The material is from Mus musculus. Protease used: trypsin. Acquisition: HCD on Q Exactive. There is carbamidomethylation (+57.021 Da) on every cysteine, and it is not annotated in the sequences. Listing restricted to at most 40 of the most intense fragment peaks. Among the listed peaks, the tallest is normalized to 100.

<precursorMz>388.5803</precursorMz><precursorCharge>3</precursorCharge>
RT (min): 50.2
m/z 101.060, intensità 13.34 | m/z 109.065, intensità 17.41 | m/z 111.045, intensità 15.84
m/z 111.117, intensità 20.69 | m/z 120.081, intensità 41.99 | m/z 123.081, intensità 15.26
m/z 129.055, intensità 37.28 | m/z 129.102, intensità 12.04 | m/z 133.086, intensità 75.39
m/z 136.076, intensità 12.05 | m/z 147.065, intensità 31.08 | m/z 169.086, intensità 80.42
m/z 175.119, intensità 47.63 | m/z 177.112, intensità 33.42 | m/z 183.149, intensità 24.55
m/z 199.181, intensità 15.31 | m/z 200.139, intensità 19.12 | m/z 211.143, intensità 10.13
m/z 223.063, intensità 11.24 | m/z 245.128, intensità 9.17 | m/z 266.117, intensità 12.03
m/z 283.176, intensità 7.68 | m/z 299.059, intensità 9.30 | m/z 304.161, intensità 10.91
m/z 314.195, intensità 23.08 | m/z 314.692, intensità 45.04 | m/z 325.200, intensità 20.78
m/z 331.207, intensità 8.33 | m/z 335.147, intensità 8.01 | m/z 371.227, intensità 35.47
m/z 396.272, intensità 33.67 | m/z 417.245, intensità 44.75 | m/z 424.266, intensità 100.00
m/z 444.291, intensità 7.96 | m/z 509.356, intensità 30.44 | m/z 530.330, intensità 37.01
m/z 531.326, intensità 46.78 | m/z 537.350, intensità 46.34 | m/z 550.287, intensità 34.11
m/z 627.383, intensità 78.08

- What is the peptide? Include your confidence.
  RPAVLPLLER (confidence 0.99)

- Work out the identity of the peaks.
  y1+	175.119
y2+	304.161
y3+	417.245
y4+	530.330
y5+	627.383
y5++	314.195
b3+	325.200
b4+	424.266
b5+	537.350
a4+	396.272
a5+	509.356

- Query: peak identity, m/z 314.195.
  m/z 314.195 is assigned as y5++, that is, the last 5 residues (PLLER), charge 2+.

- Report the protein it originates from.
  Induced myeloid leukemia cell differentiation protein Mcl-1 homolog (Mcl1, P97287), residues 118 to 127.

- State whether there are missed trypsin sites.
  Missed sites: 0.

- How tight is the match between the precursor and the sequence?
  The expected m/z is 388.5802, making the error +0.4 ppm.